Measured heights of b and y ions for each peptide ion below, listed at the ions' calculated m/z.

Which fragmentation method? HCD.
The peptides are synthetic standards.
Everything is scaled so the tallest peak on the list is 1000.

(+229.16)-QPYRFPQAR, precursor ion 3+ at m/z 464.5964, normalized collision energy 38
BEGIN PEAKS
120.081,240 [Imm-F]
175.119,360 [y1]
236.137,140 [y4++]
246.156,60 [y2]
309.672,20 [y5++]
358.229,830 [b1]
374.215,100 [y3]
387.722,380 [y6++]
455.282,30 [b2]
461.261,210 [b5++]
469.254,20 [y7++]
471.267,680 [y4]
509.787,90 [b6++]
517.780,340 [y8++]
573.817,260 [b7++]
609.335,130 [b8++]
618.345,1000 [b3]
1034.553,10 [y8]
END PEAKS

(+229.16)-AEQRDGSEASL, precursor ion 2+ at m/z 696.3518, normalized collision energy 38
BEGIN PEAKS
132.102,130 [y1]
219.134,450 [y2]
290.171,40 [y3]
301.207,250 [b1]
415.222,850 [b5++]
430.250,500 [b2]
443.733,80 [b6++]
487.249,110 [b7++]
551.770,1000 [b8++]
558.308,140 [b3]
587.289,530 [b9++]
630.805,590 [b10++]
714.410,20 [b4]
829.437,30 [b5]
834.395,40 [y8]
962.454,310 [y9]
973.490,20 [b7]
1091.496,130 [y10]
1102.533,90 [b8]
1173.570,60 [b9]
END PEAKS

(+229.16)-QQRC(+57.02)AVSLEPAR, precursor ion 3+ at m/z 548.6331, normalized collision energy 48
BEGIN PEAKS
175.119,1000 [y1]
246.156,60 [y2]
321.698,170 [b3++]
343.209,880 [y3]
358.229,360 [b1]
401.713,120 [b4++]
437.232,220 [b5++]
472.251,90 [y4]
486.287,270 [b2]
486.766,180 [b6++]
530.282,510 [b7++]
585.336,80 [y5]
586.824,110 [b8++]
642.388,30 [b3]
651.345,90 [b9++]
672.367,350 [y6]
735.390,30 [b11++]
771.436,120 [y7]
842.473,110 [y8]
873.456,30 [b5]
1002.504,80 [y9]
1059.557,40 [b7]
END PEAKS

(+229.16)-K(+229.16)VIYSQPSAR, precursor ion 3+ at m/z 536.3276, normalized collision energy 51
BEGIN PEAKS
175.119,1000 [y1]
246.156,110 [y2]
294.218,490 [b1++]
333.188,70 [y3]
343.752,480 [b2++]
400.294,500 [b3++]
430.241,300 [y4]
481.826,190 [b4++]
525.342,110 [b5++]
558.299,30 [y5]
587.428,190 [b1]
645.331,130 [y6]
686.497,100 [b2]
799.581,50 [b3]
808.395,130 [y7]
921.479,60 [y8]
1020.547,50 [y9]
END PEAKS

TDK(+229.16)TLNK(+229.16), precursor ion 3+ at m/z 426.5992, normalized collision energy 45
BEGIN PEAKS
217.082,190 [b2]
287.674,40 [b3++]
376.276,570 [y1]
490.319,1000 [y2]
574.340,290 [b3]
603.403,90 [y3]
675.387,70 [b4]
704.450,40 [y4]
END PEAKS

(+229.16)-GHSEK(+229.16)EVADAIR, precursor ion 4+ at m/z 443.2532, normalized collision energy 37
BEGIN PEAKS
175.119,610 [y1]
212.629,750 [b2++]
256.145,430 [b3++]
287.192,290 [b1]
288.203,110 [y2]
320.666,370 [b4++]
333.199,630 [b5+++]
359.240,1000 [y3]
376.213,710 [b6+++]
409.236,70 [b7+++]
424.251,800 [b2]
471.258,40 [b9+++]
474.267,540 [y4]
495.274,20 [y11+++]
499.295,270 [b5++]
511.283,120 [b3]
545.304,990 [y5]
563.816,390 [b6++]
565.840,260 [y8++]
613.351,50 [b7++]
630.361,130 [y9++]
640.325,90 [b4]
644.373,320 [y6]
673.878,150 [y10++]
706.383,90 [b9++]
773.415,180 [y7]
END PEAKS

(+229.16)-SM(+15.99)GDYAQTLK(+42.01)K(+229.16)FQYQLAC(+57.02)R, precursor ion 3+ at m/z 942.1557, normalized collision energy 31
BEGIN PEAKS
175.119,650 [y1]
317.202,480 [b1]
335.150,200 [y2]
406.187,360 [y3]
519.271,280 [y4]
636.286,500 [b4]
647.329,320 [y5]
721.892,240 [y9++]
799.349,160 [b5]
806.945,510 [y10++]
810.393,380 [y6]
863.487,520 [y11++]
870.474,200 [b11++]
914.011,360 [y12++]
938.451,530 [y7]
1008.037,240 [b13++]
1013.559,200 [y14++]
1085.520,800 [y8]
1089.569,190 [b14++]
1095.091,1000 [y15++]
1153.598,320 [b15++]
1181.115,410 [y17++]
1210.140,850 [b16++]
1245.659,150 [b17++]
END PEAKS

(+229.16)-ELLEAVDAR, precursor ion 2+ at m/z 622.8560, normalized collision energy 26
BEGIN PEAKS
175.119,50 [y1]
246.156,1000 [y2]
359.213,60 [b1]
472.297,40 [b2]
531.289,50 [y5]
585.381,60 [b3]
660.331,20 [y6]
714.424,100 [b4]
773.415,30 [y7]
785.461,70 [b5]
884.529,50 [b6]
886.499,50 [y8]
999.556,730 [b7]
1070.593,20 [b8]
END PEAKS

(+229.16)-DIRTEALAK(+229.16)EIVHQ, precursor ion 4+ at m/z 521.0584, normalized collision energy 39
BEGIN PEAKS
147.076,220 [y1]
284.135,190 [y2]
307.695,50 [b3++]
345.197,350 [b1]
383.204,20 [y3]
422.740,50 [b5++]
458.258,30 [b6++]
486.301,110 [b9+++]
514.801,50 [b7++]
529.315,1000 [b10+++]
550.319,20 [b8++]
567.010,590 [b11+++]
579.679,50 [y13+++]
600.033,330 [b12+++]
614.382,10 [b3]
619.377,20 [y9++]
645.719,20 [b13+++]
728.948,20 [b9++]
793.469,170 [b10++]
850.011,120 [b11++]
899.546,20 [b12++]
END PEAKS

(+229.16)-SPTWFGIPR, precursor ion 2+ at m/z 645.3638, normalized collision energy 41
BEGIN PEAKS
175.119,461 [y1]
272.172,798 [y2]
317.202,921 [b1]
385.256,79 [y3]
442.277,236 [y4]
515.303,551 [b3]
701.382,663 [b4]
775.425,191 [y6]
848.450,315 [b5]
876.473,146 [y7]
905.472,1000 [b6]
973.525,708 [y8]
1018.556,101 [b7]
END PEAKS

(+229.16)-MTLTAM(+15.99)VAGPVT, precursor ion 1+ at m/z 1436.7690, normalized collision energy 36
BEGIN PEAKS
361.211,280 [b1]
444.245,60 [y5]
462.258,440 [b2]
575.342,520 [b3]
676.390,820 [b4]
747.427,1000 [b5]
894.463,340 [b6]
993.531,130 [b7]
1064.568,80 [b8]
END PEAKS